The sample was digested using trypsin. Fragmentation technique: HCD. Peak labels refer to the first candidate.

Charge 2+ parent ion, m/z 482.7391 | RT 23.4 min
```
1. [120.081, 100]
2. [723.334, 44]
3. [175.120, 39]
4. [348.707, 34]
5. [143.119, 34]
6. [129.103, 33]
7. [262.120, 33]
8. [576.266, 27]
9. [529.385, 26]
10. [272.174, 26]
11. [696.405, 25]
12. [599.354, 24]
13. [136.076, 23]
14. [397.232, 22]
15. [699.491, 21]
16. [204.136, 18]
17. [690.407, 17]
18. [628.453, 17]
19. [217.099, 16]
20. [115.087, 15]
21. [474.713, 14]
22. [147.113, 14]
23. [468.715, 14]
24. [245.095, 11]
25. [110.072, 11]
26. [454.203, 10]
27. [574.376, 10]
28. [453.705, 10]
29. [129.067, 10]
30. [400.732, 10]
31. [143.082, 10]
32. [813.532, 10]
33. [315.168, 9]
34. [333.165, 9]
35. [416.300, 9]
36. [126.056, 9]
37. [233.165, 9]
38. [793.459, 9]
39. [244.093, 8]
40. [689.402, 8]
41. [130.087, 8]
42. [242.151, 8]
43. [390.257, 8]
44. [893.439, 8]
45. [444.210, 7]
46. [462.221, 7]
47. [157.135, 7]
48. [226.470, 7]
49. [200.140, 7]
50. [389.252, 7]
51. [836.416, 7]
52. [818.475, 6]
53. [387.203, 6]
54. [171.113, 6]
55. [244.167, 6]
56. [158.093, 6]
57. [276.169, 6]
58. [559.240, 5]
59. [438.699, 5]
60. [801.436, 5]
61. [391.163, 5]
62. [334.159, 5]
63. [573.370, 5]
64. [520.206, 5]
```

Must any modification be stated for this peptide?
No, none.

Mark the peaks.
147.113: y1 | 204.136: y2 | 462.221: y4 | 576.266: y5 | 723.334: y6 | 836.416: y7 | 893.439: y8 | 129.067: b2 | 242.151: b3 | 129.103: y1-H2O | 130.087: y1-NH3 | 315.168: y3-H2O | 444.210: y4-H2O | 559.240: y5-NH3 | 391.163: internal FNE | 520.206: internal FNEE | 120.081: Imm-F

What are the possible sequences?
AGLFNEEGK
How sure: confident, 99%
Lower-ranked matches: none in contention

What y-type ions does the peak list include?
y1, y2, y4, y5, y6, y7 and y8.

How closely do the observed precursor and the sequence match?
Computed m/z 482.7404, giving -2.6 ppm error.

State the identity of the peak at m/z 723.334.
You are looking at y6 at m/z 723.334, which corresponds to the last 6 residues (FNEEGK), charge 1+.